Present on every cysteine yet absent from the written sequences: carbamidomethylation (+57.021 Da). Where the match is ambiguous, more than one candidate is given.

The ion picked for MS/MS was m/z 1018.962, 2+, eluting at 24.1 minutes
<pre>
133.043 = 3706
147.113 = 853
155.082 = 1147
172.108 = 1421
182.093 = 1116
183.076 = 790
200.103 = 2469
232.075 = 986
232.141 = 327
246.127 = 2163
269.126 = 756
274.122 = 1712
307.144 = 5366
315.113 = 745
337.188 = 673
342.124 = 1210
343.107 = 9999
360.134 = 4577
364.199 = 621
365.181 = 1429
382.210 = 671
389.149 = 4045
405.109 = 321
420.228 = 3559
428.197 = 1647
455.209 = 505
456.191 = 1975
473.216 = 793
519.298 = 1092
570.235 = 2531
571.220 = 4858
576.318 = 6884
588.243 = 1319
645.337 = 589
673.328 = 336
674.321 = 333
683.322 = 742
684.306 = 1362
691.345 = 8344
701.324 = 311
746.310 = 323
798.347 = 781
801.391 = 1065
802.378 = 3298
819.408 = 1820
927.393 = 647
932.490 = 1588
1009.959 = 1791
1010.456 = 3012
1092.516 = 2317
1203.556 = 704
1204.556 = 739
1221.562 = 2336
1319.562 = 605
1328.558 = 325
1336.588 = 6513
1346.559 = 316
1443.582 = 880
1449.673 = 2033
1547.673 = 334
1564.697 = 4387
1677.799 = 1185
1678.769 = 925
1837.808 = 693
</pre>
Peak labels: b3-17 = 343.107; y6 = 691.345; y5 = 576.318; y11 = 1336.588; y2 = 307.144; b5-17 = 571.220; b3 = 360.134; y13 = 1564.697; int(CID) = 389.149; imm(C(cam)) = 133.043; y3 = 420.228; y7-17 = 802.378; prec-17^2 = 1010.456; b5-18 = 570.235; b2 = 200.103; y10 = 1221.562; y9 = 1092.516; int(CI-28) = 246.127; y12 = 1449.673; b4-17 = 456.191; y7 = 819.408; prec-18^2 = 1009.959; int(CI) = 274.122; y8 = 932.490; a2 = 172.108; b6-17 = 684.306; b5 = 588.243; b3-18 = 342.124; y14 = 1677.799; b2-18 = 182.093; y4 = 519.298; int(AC) = 232.075; b12-18 = 1443.582; y1 = 147.113; b4 = 473.216; b2-17 = 183.076; b7-18 = 798.347; b6-18 = 683.322; y10-18 13C = 1204.556; y10-18 = 1203.556; y15 = 1837.808; b8-18 = 927.393; y11-17 = 1319.562; b4-18 = 455.209; y13-17 = 1547.673; y6-17 = 674.321; b11-18 = 1328.558; int(DEC) = 405.109; b11 = 1346.559; b6 = 701.324
Putative peptide: QACIDIDECIQN[Deamidated]GVLCK
Est. probability: 99%
Modified residues: deamidation on N12
Calculated mass: 2035.9013 Da
Intensity explained: 91%
Bond coverage: 15 of 16
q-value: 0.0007
Protein: Fibrillin-2 (FBN2, P35556)
Neutral mass: 2035.909 Da

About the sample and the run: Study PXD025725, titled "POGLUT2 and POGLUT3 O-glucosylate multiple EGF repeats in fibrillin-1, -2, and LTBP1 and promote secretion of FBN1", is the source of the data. The sample originates from Homo sapiens. The proteins were cleaved with trypsin. Fragmentation by HCD; spectra measured on Q Exactive.